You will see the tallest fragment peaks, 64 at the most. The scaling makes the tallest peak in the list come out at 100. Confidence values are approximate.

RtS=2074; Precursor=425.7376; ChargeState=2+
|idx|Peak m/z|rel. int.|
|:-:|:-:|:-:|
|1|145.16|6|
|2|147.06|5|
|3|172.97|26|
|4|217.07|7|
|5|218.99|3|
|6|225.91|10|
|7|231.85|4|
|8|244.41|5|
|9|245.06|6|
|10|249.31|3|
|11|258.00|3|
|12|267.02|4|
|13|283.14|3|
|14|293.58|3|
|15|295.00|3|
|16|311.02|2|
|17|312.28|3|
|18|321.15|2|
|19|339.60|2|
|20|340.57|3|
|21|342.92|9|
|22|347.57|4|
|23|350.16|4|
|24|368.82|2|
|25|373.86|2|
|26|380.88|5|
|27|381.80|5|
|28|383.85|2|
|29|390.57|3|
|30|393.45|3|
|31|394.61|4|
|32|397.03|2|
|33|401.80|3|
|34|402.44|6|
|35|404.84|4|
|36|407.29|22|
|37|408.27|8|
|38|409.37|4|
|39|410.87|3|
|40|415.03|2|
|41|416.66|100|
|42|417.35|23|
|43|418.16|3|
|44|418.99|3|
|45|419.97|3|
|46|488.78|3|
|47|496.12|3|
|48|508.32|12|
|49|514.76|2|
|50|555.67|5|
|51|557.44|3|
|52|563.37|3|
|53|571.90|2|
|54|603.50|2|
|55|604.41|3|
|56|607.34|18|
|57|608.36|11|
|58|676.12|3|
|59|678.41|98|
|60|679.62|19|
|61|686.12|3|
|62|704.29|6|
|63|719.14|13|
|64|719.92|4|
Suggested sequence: ATAVDFVK 99%
Modified residues: none | Molecular formula: C39H63N9O12 | Precursor mass error: +1.2 ppm | Intensity explained: 52% | Bonds covered: 4 of 7 | Source protein: Propanediol dehydratase large subunit PduC (pduC, A0A4P9C890)
Explained peaks: 145.16 is a2+; 147.06 is y1+; 172.97 is b2+; 225.91 is b3-H2O+; 416.66 is parent-H2O++; 508.32 is y4+; 607.34 is y5+; 678.41 is y6+; 704.29 is b7+

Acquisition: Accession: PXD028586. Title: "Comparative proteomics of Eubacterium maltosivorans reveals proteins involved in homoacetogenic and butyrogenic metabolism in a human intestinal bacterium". The biological material was derived from Eubacterium maltosivorans. Experimental condition: material: cells; time: late exponential phase. The proteins were cleaved with trypsin. Spectra were acquired by CID fragmentation; the instrument was LTQ Orbitrap. Fragments were measured at unit resolution, so match them within 0.5 m/z.